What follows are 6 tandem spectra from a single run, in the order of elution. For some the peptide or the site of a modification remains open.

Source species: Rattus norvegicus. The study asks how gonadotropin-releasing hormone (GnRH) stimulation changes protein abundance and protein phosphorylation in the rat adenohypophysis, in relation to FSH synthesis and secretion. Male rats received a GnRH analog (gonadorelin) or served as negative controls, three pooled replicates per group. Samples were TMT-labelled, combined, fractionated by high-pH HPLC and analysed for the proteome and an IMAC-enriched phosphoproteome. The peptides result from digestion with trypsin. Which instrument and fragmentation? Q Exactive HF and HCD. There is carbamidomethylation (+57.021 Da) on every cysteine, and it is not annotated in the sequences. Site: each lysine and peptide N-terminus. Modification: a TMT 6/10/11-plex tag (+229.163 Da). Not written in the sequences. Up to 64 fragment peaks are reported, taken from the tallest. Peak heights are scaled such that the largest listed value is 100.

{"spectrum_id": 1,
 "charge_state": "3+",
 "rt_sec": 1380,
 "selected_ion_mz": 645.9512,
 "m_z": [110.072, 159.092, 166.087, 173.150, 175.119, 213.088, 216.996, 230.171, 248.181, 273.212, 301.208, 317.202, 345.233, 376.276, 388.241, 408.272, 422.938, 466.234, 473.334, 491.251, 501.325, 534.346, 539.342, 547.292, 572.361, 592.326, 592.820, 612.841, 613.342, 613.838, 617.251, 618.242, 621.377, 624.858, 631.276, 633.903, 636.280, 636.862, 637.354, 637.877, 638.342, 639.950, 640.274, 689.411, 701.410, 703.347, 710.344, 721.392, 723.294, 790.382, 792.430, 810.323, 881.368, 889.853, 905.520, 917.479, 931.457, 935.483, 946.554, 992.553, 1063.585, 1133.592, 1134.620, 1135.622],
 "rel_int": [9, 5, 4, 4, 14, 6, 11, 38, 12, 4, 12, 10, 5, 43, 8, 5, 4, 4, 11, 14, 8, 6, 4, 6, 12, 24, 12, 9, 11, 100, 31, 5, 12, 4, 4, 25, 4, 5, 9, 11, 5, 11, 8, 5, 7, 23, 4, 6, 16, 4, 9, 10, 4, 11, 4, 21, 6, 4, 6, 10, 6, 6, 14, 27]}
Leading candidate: SPSSDSWTCADASTGR with a sodium ion in place of a proton (+21.982 Da) (unlocalised) 40%
Precursor neutral mass: 1934.832 Da
Ions assigned: {"imm W": 159.09, "y1": 175.12, "tag ion": 230.17, "b1": 317.20, "y11++": 617.25, "precursor-H2O+++": 639.95, "precursor-NH3+++": 640.27, "b5": 703.35, "b6": 790.38, "y15++": 810.32}

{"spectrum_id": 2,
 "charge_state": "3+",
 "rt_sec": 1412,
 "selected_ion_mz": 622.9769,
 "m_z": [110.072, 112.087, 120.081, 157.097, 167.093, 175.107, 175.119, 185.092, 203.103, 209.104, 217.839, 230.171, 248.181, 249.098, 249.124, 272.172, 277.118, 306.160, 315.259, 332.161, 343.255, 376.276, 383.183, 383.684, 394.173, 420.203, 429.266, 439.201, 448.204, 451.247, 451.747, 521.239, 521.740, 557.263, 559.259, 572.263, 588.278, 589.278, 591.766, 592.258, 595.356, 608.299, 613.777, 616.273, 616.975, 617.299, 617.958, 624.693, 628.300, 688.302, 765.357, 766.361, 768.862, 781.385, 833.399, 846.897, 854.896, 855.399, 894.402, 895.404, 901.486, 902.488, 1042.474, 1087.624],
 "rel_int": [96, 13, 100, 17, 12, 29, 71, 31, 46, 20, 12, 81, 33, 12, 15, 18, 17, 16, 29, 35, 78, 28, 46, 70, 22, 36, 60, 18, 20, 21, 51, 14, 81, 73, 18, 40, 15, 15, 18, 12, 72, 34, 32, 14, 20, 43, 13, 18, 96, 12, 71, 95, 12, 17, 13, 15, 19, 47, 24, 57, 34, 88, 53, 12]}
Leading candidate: unknown
Precursor neutral mass: 1865.909 Da

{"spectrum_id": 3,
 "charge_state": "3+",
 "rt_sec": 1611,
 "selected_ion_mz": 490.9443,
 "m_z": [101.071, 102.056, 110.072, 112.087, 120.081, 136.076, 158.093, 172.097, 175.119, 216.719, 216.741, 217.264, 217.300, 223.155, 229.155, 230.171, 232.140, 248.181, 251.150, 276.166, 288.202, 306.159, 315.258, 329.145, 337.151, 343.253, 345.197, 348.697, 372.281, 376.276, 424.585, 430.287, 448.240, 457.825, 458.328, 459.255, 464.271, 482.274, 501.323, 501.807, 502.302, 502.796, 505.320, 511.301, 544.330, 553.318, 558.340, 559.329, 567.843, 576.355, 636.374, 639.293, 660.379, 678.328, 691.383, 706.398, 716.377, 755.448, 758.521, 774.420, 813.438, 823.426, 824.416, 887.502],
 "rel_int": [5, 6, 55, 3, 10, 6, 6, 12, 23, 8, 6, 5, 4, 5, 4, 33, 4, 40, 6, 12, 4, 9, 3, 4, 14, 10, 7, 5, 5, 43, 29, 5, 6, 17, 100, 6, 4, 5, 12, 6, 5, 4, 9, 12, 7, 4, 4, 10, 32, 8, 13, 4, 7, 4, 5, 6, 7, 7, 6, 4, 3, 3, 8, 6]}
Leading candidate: none found
Precursor neutral mass: 1469.811 Da

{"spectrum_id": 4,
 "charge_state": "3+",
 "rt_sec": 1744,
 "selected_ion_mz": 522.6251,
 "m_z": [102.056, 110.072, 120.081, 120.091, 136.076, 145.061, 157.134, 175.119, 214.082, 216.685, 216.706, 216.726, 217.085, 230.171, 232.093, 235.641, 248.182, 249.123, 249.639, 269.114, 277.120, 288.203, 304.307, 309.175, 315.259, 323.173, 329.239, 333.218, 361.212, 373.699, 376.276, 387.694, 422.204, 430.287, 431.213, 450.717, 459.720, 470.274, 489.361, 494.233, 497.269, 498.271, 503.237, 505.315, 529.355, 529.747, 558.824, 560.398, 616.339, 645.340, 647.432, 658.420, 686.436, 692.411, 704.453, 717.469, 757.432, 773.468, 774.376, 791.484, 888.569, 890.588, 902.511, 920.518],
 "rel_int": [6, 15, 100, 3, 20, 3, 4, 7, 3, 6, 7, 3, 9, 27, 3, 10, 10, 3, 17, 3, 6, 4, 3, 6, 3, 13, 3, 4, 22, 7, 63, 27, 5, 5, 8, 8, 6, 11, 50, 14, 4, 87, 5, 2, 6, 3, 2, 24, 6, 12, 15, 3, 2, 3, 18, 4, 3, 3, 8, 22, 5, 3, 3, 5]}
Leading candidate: MHFESGSALK as its M+1 isotope 99%
Calculated mass: 1563.8485 Da; Species: Rattus norvegicus; Precursor neutral mass: 1564.853 Da (M+1 peak)
Ions assigned: {"imm E": 102.06, "imm H": 110.07, "imm F": 120.08, "int SG": 145.06, "int SGS-H2O": 214.08, "tag ion": 230.17, "int SGS": 232.09, "int FE-CO": 249.12, "b2++": 249.64, "int FE": 277.12, "b3++": 323.17, "a1": 333.22, "b1": 361.21, "y1": 376.28, "b4++": 387.69, "b5-H2O++": 422.20, "b5++": 431.21, "b6-H2O++": 450.72, "b6++": 459.72, "a2": 470.27, "y2": 489.36, "b7-H2O++": 494.23, "b2": 498.27, "b7++": 503.24, "b8-H2O++": 529.75, "y3": 560.40, "b3": 645.34, "y4": 647.43, "y5-H2O": 686.44, "y5": 704.45, "y6-H2O": 773.47, "b4": 774.38, "y6": 791.48, "y7-H2O": 902.51}

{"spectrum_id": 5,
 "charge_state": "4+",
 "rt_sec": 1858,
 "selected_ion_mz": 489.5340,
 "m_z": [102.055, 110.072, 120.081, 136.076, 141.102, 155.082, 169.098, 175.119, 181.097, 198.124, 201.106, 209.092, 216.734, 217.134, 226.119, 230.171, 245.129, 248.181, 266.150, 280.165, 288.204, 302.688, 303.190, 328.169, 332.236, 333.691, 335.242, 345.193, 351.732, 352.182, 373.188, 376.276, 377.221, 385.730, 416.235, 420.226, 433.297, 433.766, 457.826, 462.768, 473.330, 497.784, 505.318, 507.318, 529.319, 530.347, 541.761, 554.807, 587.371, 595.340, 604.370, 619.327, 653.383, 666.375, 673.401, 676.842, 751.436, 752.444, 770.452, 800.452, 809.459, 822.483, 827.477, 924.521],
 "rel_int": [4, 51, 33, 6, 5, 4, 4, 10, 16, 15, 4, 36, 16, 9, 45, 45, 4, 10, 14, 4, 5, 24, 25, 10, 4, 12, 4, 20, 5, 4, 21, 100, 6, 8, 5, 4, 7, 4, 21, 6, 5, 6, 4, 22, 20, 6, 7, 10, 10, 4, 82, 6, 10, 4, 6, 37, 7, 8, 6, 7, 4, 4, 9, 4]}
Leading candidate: DKYENEDLIK as its M+1 isotope 99%
Calculated mass: 1953.1027 Da; Species: Rattus norvegicus; Precursor neutral mass: 1954.107 Da (M+1 peak)
Ions assigned: {"imm E": 102.06, "imm Y": 136.08, "tag ion": 230.17, "b2++": 351.73, "y1": 376.28, "b4++": 497.78, "b5++": 554.81, "b6++": 619.33, "b7++": 676.84}

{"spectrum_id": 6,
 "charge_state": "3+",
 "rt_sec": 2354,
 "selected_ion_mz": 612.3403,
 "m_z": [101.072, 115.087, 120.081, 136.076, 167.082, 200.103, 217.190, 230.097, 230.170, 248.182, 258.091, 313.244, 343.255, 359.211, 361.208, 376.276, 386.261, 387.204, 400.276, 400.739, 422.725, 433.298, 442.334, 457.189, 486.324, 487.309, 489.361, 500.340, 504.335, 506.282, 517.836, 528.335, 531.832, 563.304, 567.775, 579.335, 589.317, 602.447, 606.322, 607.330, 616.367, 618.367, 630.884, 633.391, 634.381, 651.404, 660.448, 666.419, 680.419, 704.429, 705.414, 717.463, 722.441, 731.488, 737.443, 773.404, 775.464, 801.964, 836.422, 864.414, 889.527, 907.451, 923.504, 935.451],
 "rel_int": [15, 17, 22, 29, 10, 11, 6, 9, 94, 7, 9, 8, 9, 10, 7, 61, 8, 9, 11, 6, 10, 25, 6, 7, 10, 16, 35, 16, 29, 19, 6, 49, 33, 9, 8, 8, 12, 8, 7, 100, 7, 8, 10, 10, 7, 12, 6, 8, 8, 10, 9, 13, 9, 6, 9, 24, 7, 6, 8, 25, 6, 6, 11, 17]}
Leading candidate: LTSSVTAYDYAGK as its M+1 isotope 99%
Calculated mass: 1832.9926 Da; Precursor neutral mass: 1833.999 Da (M+1 peak)
Ions assigned: {"imm Y": 136.08, "tag ion": 230.17, "b1": 343.26, "y1": 376.28, "y2": 433.30, "y3-H2O": 486.32, "y3-NH3": 487.31, "y3": 504.34, "b4": 618.37, "b7": 889.53}